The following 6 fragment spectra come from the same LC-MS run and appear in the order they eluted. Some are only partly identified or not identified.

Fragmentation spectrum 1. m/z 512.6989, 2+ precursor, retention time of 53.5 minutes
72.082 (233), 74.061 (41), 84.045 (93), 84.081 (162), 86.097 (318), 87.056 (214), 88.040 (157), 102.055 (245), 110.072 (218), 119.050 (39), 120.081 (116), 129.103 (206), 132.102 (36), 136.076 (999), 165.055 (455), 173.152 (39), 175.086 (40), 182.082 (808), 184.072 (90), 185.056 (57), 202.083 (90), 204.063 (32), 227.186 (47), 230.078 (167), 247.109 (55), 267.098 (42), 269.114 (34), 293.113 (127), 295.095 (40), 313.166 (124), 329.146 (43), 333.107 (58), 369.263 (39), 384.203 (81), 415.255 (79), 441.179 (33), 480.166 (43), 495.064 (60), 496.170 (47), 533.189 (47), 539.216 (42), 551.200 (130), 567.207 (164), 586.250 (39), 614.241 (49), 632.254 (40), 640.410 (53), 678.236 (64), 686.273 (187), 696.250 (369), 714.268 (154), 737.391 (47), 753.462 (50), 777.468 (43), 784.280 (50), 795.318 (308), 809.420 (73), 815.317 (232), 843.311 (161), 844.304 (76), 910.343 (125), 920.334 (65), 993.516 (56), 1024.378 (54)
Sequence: SSDNEYFY, weak, 55%
Annotated peaks: 136.076 is Y immonium; 182.082 is y1; 696.250 is b6; 102.055 is E immonium; 87.056 is N immonium; 843.311 is b7; 88.040 is D immonium; 120.081 is F immonium; 84.045 is E-H2O immonium; 920.334 is y7-NH3; 678.236 is b6-H2O; 533.189 is b5; 329.146 is y2

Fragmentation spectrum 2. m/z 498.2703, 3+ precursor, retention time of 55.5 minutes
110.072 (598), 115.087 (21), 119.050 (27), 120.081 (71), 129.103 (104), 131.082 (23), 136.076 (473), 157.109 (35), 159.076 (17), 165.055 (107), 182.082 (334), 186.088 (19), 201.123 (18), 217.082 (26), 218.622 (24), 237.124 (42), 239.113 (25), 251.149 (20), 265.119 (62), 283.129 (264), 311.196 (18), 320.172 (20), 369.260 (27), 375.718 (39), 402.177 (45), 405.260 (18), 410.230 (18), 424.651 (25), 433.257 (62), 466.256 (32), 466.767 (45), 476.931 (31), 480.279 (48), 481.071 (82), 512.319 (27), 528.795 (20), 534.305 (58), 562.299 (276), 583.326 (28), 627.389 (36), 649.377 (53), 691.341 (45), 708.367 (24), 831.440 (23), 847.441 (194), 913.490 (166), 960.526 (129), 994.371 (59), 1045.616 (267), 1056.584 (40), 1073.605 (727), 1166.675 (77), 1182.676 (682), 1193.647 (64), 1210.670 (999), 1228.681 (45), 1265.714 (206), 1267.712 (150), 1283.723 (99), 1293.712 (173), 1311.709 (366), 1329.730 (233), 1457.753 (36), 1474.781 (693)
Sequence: no confident match

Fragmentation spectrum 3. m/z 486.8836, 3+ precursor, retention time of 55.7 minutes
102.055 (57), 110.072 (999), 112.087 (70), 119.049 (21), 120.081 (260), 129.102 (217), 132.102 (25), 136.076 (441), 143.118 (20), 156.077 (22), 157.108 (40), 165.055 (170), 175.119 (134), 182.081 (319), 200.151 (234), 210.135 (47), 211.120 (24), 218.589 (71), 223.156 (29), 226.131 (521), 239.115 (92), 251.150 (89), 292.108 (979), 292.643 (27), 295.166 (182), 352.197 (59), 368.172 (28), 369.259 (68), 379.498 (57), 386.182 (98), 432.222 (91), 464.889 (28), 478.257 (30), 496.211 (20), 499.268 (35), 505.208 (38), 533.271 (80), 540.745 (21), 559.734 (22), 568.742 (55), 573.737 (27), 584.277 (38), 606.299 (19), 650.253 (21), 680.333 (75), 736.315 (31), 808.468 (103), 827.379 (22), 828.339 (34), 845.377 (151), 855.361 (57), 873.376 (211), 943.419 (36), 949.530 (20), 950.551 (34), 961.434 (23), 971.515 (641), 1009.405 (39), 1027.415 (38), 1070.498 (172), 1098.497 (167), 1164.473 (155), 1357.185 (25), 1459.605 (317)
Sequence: unknown

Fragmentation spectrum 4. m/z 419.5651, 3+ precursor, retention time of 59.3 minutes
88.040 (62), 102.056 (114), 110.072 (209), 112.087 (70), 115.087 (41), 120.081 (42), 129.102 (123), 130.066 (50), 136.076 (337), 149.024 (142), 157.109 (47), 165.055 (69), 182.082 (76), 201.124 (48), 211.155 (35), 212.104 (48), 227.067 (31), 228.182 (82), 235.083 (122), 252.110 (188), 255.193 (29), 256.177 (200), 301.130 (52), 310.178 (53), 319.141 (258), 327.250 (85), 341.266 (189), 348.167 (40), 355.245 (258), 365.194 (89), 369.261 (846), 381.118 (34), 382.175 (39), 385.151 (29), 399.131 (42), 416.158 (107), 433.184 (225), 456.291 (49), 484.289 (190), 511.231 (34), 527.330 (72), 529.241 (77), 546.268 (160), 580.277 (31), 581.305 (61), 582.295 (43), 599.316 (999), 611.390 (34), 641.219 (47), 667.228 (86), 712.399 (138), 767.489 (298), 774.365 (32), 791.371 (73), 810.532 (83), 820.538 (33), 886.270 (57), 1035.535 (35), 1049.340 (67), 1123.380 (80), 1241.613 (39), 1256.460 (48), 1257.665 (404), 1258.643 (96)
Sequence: unidentified
Several fragments fit a peptide of similar m/z: RVVEDLINHY/3 at m/z 419.89, with 182.082 is y1; 256.177 is b2; 319.141 is y2; 355.245 is b3; 433.184 is y3; 484.289 is b4; 546.268 is y4; 599.316 is b5; 712.399 is b6

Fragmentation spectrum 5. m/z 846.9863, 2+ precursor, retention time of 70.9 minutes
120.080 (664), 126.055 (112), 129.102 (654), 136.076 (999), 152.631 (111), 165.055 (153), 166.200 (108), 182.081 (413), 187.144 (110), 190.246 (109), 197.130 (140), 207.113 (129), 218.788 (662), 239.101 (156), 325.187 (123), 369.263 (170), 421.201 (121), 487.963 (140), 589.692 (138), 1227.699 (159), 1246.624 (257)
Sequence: none found

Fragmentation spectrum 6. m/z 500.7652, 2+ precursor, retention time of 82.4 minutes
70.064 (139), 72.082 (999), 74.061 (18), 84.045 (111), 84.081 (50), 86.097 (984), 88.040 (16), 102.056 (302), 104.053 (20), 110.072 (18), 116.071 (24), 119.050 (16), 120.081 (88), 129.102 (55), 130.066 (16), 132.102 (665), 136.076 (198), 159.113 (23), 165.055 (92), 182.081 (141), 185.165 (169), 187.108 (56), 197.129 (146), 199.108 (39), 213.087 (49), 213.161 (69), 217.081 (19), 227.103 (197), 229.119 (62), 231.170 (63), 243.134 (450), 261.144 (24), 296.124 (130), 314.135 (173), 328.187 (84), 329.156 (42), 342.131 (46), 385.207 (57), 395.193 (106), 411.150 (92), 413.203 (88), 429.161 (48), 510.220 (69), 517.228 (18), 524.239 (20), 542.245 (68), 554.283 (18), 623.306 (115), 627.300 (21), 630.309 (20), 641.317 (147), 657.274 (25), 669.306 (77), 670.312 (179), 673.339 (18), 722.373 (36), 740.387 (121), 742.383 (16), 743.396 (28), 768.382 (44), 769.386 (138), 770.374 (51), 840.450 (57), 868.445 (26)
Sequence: no peptide assigned

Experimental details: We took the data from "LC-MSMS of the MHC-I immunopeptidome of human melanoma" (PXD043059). Sample source (organism): Homo sapiens. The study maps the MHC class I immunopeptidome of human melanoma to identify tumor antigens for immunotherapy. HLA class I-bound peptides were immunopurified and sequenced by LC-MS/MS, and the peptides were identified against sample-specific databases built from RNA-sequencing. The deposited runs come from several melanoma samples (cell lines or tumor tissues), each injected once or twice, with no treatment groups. Conditions of this sample: extract: MHC class I immunoprecipitated peptides. The peptides went into the measurement without being digested by a protease. What were the spectra measured on? orbitrap.